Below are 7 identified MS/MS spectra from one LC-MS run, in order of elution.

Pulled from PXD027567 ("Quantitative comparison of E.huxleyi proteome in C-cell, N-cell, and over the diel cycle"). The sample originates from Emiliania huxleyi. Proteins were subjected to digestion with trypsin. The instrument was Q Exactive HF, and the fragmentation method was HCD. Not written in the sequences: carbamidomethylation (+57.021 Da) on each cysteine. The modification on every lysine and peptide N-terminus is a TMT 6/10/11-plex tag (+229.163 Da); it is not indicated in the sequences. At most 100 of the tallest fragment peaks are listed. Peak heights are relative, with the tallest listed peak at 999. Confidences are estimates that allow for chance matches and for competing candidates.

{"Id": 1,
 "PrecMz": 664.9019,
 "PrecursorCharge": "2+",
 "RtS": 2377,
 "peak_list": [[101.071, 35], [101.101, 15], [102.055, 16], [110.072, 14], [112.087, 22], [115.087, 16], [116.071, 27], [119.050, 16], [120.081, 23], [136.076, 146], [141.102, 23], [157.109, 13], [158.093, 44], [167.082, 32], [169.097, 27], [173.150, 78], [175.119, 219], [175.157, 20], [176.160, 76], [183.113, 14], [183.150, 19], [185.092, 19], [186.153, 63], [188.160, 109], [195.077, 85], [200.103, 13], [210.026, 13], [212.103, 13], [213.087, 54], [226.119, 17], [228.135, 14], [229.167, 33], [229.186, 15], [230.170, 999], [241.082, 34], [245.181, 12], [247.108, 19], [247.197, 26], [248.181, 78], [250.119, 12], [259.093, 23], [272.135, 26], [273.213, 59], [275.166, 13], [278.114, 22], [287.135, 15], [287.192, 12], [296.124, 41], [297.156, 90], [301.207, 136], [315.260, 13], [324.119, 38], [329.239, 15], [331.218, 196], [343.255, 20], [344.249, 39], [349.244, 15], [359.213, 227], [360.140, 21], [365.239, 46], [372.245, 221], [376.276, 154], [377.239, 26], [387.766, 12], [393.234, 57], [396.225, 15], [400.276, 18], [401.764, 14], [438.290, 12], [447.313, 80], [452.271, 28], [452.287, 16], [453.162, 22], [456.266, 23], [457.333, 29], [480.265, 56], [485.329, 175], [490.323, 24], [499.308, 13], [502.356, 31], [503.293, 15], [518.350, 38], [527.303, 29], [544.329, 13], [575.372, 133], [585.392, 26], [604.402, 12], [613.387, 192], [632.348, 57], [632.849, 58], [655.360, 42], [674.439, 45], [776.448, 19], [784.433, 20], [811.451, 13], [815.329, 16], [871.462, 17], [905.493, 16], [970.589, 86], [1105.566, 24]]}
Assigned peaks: {"y1": 376.28, "y2": 447.31, "y3": 518.35, "y4": 575.37, "y5": 674.44, "y8": 970.59, "b1": 359.21, "b2": 456.27, "b3": 527.30, "b4": 655.36, "b6": 811.45, "a1": 331.22, "a3": 499.31, "int. GAA": 200.10, "int. VGA": 228.14, "int. PAQ": 297.16, "int. PAQV": 396.23, "immonium Q": 101.07, "immonium E": 102.06, "tag ion": 230.17}
Suggested sequence: EPAQVGAAK
Est. probability: 99%
Calculated mass: 1327.7865 Da
Protein's organism: Emiliania huxleyi

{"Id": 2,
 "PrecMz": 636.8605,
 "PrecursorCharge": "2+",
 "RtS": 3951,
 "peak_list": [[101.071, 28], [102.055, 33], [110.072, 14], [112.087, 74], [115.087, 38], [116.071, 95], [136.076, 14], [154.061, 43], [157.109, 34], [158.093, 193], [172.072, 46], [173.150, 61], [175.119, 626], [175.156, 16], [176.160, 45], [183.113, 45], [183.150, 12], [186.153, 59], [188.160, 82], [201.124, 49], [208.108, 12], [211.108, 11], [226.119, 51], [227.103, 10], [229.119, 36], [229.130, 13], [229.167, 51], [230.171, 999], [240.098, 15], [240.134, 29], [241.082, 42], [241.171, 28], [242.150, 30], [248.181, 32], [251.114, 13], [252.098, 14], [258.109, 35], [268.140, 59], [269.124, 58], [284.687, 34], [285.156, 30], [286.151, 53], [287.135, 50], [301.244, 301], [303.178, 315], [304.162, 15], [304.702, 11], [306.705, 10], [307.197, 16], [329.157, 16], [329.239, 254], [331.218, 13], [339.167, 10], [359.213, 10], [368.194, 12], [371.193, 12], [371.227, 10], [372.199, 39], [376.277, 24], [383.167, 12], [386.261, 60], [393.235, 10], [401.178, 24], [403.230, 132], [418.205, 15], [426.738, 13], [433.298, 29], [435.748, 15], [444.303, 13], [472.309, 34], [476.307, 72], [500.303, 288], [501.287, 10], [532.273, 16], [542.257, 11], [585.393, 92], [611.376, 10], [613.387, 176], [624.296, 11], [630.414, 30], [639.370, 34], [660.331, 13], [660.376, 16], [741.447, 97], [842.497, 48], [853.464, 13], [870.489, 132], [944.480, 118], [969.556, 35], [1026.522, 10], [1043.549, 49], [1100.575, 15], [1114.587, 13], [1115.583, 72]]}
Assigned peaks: {"y1": 175.12, "y2": 304.16, "y3": 403.23, "y4": 532.27, "y5": 660.33, "y8": 944.48, "b1": 329.24, "b2": 386.26, "b3": 500.30, "b4": 613.39, "b5": 741.45, "b6": 870.49, "b7": 969.56, "y1-H2O": 157.11, "y1-NH3": 158.09, "y2-H2O": 286.15, "y2-NH3": 287.14, "b6-NH3": 853.46, "a1": 301.24, "a3": 472.31, "a4": 585.39, "a6": 842.50, "int. GN": 172.07, "int. EV-CO": 201.12, "int. EV-H2O": 211.11, "int. EV": 229.12, "int. QE-H2O": 240.10, "int. LQ": 242.15, "int. QE": 258.11, "int. GNL": 285.16, "int. LQE": 371.19, "immonium Q": 101.07, "immonium E": 102.06, "immonium R-NH3": 112.09, "tag ion": 230.17}
Suggested sequence: VGNLQEVER
Est. probability: 99%
Calculated mass: 1271.7037 Da

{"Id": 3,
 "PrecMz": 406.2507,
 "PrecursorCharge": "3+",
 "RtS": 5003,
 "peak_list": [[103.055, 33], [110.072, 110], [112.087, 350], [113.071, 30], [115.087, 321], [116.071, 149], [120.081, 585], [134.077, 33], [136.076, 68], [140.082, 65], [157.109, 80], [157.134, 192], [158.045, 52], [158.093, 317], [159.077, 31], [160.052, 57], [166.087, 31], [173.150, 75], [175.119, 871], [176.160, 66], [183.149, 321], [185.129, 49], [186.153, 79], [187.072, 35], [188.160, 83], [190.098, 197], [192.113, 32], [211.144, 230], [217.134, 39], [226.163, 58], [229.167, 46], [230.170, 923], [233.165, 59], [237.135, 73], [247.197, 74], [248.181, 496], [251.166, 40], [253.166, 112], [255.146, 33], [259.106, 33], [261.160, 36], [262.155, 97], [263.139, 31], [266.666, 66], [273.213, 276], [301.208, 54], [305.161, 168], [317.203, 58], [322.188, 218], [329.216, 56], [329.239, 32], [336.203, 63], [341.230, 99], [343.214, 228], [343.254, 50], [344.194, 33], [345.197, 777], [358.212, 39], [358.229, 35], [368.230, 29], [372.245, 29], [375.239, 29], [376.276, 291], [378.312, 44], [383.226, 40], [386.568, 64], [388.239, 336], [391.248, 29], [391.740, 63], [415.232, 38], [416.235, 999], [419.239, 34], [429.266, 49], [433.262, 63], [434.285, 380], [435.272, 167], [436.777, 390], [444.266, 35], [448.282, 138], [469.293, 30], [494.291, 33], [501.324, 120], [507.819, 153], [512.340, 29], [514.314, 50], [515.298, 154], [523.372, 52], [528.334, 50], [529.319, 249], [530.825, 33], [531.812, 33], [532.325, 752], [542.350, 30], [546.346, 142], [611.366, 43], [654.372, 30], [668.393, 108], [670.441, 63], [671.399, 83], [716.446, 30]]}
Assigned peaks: {"y1": 175.12, "y2": 322.19, "y3": 435.27, "y4": 532.33, "y4^2": 266.67, "y7^2": 436.78, "b1": 345.20, "b2": 416.24, "b3": 529.32, "b4^2": 343.21, "b5^2": 391.74, "b6^2": 448.28, "y1-H2O": 157.11, "y1-NH3": 158.09, "y2-NH3": 305.16, "y4-H2O": 514.31, "y4-NH3": 515.30, "y5-NH3": 671.40, "y5-NH3^2": 336.20, "b4-NH3": 668.39, "b5-NH3^2": 383.23, "a1": 317.20, "a2": 388.24, "a3": 501.32, "int. AI-CO": 157.13, "int. PL-CO": 183.15, "int. AI": 185.13, "int. PL": 211.14, "int. LF-CO": 233.17, "int. LF": 261.16, "int. AIR": 341.23, "int. PLF": 358.21, "immonium R-NH3": 112.09, "immonium F": 120.08, "tag ion": 230.17}
Suggested sequence: DAIRPLFR
Est. probability: 99%
Calculated mass: 1215.7291 Da

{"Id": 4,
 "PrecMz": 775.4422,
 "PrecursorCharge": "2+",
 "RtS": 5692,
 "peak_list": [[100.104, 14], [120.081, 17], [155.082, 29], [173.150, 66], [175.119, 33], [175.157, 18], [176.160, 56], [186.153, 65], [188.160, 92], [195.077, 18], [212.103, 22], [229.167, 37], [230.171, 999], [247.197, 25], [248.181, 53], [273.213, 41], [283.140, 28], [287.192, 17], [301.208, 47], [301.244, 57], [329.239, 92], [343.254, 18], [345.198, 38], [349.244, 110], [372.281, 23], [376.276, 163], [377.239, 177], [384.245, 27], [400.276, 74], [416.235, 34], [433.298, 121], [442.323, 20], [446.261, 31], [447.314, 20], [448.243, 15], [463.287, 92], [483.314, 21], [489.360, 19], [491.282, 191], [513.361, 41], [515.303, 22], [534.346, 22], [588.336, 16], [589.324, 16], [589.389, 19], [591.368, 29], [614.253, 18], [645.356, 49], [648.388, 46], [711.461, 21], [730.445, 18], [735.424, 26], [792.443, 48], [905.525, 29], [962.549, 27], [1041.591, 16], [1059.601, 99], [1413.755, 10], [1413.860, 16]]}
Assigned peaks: {"y1": 376.28, "y2": 433.30, "y3": 534.35, "y4": 591.37, "y5": 648.39, "y6": 735.42, "y7": 792.44, "y8": 905.53, "y9": 962.55, "y10": 1059.60, "b1": 377.24, "b2": 491.28, "b3": 588.34, "b4": 645.36, "y10-H2O": 1041.59, "a1": 349.24, "a2": 463.29, "immonium F": 120.08, "tag ion": 230.17}
Suggested sequence: FNPGLGSGGTGK
Est. probability: 99%
Calculated mass: 1548.8666 Da

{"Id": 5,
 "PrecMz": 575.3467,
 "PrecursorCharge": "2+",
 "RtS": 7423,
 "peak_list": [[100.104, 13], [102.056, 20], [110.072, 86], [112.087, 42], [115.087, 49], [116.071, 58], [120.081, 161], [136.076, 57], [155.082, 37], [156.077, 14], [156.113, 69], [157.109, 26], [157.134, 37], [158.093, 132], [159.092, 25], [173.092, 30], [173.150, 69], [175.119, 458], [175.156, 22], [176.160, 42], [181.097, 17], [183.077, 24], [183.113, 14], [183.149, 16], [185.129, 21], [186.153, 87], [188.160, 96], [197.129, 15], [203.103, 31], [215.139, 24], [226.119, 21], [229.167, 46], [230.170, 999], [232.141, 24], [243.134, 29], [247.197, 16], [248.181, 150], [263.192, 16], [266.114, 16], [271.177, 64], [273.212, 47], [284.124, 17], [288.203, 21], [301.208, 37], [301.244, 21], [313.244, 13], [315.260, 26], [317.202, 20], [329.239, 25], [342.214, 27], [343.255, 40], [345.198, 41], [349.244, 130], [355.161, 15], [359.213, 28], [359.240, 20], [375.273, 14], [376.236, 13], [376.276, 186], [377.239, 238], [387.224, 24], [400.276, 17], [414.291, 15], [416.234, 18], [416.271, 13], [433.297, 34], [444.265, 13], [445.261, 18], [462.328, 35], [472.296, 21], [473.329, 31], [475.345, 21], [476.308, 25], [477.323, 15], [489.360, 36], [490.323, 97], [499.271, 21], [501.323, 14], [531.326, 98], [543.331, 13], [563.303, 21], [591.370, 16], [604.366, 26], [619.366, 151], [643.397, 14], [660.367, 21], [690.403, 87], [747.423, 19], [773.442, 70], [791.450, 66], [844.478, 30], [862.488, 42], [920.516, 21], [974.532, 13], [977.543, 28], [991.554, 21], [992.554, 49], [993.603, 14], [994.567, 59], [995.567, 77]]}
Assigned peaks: {"y1": 175.12, "y2": 288.20, "y3": 359.24, "y5": 531.33, "y6": 660.37, "b1": 377.24, "b2": 490.32, "b3": 619.37, "b4": 690.40, "b5": 791.45, "b6": 862.49, "y1-H2O": 157.11, "y1-NH3": 158.09, "y2-NH3": 271.18, "y3-NH3": 342.21, "b6-H2O": 844.48, "a1": 349.24, "a2": 462.33, "a3": 591.37, "immonium E": 102.06, "immonium R-NH3": 112.09, "immonium F": 120.08, "tag ion": 230.17}
Suggested sequence: FIEATALR
Est. probability: 99%
Calculated mass: 1148.6756 Da

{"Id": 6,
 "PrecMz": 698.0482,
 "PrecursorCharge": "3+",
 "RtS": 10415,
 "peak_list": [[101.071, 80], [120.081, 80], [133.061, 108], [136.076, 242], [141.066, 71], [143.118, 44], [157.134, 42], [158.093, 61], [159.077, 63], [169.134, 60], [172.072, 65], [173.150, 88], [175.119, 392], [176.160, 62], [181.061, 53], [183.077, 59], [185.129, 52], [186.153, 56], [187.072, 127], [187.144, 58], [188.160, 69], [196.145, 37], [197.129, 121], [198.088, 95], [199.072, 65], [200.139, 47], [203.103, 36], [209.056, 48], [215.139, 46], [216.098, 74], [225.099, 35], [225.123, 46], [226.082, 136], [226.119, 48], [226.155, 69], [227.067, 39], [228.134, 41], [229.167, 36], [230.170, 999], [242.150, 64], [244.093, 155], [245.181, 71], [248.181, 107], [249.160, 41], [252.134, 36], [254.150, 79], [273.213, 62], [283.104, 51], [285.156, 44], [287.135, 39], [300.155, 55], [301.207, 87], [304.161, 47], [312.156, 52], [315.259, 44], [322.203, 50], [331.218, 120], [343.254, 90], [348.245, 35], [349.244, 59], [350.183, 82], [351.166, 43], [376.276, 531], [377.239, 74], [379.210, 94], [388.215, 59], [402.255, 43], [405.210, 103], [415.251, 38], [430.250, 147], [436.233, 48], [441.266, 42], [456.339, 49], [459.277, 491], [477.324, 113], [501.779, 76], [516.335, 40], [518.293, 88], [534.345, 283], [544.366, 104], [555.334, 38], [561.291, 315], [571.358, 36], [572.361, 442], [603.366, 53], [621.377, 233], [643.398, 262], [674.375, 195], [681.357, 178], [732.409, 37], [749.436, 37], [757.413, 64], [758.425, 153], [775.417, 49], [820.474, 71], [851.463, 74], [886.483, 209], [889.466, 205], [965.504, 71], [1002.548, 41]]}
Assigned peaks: {"y1": 175.12, "y2": 304.16, "y3": 405.21, "y4": 518.29, "y5": 681.36, "y7": 851.46, "y8": 965.50, "b1": 331.22, "b2": 459.28, "b3": 572.36, "b4": 643.40, "b5": 758.43, "b6": 886.48, "y1-NH3": 158.09, "y2-NH3": 287.14, "b2-H2O": 441.27, "b3-NH3": 555.33, "a3": 544.37, "int. NGI": 285.16, "int. LAD": 300.16, "immonium Q": 101.07, "immonium Y": 136.08, "tag ion": 230.17}
Suggested sequence: TQLADQLQNGIYLTER
Est. probability: 99%
Calculated mass: 2091.1163 Da

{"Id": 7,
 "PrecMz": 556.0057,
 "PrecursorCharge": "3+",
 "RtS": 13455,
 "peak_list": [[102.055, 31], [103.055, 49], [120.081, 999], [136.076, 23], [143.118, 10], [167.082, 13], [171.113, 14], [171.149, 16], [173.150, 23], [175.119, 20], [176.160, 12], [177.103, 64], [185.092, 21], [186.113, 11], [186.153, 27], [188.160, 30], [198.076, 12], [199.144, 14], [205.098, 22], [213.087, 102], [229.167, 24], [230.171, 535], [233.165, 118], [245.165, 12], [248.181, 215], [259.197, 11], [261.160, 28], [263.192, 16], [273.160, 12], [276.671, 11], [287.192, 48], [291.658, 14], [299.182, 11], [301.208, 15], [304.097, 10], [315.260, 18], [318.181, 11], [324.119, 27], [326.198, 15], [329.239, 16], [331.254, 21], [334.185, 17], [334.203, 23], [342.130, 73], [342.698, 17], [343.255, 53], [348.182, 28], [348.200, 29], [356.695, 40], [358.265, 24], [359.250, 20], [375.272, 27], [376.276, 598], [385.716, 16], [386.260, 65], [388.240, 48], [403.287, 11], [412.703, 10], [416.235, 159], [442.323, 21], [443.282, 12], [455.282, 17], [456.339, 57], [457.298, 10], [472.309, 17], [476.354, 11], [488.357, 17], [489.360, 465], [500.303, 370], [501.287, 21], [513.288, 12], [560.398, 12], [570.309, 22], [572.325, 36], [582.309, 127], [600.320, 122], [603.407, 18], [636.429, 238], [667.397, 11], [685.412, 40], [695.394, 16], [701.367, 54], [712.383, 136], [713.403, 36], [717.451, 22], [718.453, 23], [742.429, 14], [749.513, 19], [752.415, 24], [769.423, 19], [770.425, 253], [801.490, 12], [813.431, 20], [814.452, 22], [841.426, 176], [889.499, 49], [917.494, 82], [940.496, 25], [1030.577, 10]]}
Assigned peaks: {"y1": 376.28, "y2": 489.36, "y3": 636.43, "y4": 749.51, "b1": 287.19, "b2": 416.24, "b3": 513.29, "b4": 600.32, "b5": 713.40, "b6": 770.43, "b7": 917.49, "b8": 1030.58, "y1-H2O": 358.27, "y1-NH3": 359.25, "b4-H2O": 582.31, "b5-H2O": 695.39, "b6-H2O": 752.42, "a1": 259.20, "a2": 388.24, "a4": 572.33, "a5": 685.41, "a6": 742.43, "a7": 889.50, "int. LG-CO": 143.12, "int. PS-H2O": 167.08, "int. LG": 171.11, "int. GF-CO": 177.10, "int. PS": 185.09, "int. GF": 205.10, "int. FL-CO": 233.17, "int. FL": 261.16, "int. LGF": 318.18, "immonium E": 102.06, "immonium F": 120.08, "tag ion": 230.17}
Suggested sequence: GEPSLGFLFLK
Est. probability: 99%
Calculated mass: 1664.9907 Da
Protein's organism: Emiliania huxleyi